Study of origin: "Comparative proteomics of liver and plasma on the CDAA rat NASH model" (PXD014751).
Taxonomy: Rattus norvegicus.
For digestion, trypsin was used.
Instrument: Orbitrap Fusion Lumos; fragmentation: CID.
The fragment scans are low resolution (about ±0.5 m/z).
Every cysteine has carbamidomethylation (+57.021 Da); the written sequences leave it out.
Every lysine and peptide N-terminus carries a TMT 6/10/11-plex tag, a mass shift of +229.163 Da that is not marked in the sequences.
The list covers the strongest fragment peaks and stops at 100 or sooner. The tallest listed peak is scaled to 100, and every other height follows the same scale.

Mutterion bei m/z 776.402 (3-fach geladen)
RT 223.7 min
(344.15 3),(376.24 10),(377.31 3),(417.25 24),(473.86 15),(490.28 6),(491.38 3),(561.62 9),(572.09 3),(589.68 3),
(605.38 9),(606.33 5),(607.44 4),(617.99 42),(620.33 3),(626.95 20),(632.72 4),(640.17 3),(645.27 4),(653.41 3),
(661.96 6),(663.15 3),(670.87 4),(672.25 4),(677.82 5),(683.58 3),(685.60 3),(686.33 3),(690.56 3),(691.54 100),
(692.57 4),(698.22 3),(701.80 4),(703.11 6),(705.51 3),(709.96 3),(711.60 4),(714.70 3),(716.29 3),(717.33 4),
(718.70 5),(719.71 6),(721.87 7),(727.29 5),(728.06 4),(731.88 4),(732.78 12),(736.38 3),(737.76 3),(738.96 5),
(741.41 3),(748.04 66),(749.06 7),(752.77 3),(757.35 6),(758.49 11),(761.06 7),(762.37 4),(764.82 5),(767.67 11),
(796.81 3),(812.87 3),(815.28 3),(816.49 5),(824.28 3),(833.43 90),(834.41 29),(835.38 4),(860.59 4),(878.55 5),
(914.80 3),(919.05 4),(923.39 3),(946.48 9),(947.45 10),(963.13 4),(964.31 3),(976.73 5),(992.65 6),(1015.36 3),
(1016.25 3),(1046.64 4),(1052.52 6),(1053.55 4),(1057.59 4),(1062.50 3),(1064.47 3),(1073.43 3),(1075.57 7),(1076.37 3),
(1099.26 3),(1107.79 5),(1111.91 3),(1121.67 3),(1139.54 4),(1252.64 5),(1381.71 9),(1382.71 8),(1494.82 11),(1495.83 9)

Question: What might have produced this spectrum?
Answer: FGGFGEVESIELPMDNK, 0.99

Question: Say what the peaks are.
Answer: y1 at 376.24 | y5++ or b2-NH3 at 417.25 | y6++ at 473.86 | y2 at 490.28 | y3 at 605.38 | b10-H2O++ at 617.99 | b4-H2O at 620.33 | b10++ at 626.95 | b11++ at 691.54 | y4 at 736.38 | b12++ at 748.04 | y5 at 833.43 | y5 iso1 at 834.41 | y14++ at 919.05 | b7 at 923.39 | y6 at 946.48 | y15++ at 947.45 | b8 at 1052.52 | b8 iso1 at 1053.55 | y7-H2O at 1057.59 | y7 at 1075.57 | y7 iso1 at 1076.37 | b9 at 1139.54 | b10 at 1252.64 | b11 at 1381.71 | b11 iso1 at 1382.71 | b12 at 1494.82 | b12 iso1 at 1495.83

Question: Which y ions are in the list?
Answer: y1, y2, y3, y4, y5, y6, y7, y14 and y15.

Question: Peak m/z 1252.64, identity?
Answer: m/z 1252.64 is identified as b10, representing the first 10 residues (FGGFGEVESI), charge 1+.

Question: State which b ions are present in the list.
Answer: b7, b8, b9, b10, b11 and b12.

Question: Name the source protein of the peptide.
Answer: Heterogeneous nuclear ribonucleoprotein D0 (Hnrnpd, Q9JJ54), residues 200 to 216; number of other genes with the same peptide: 1.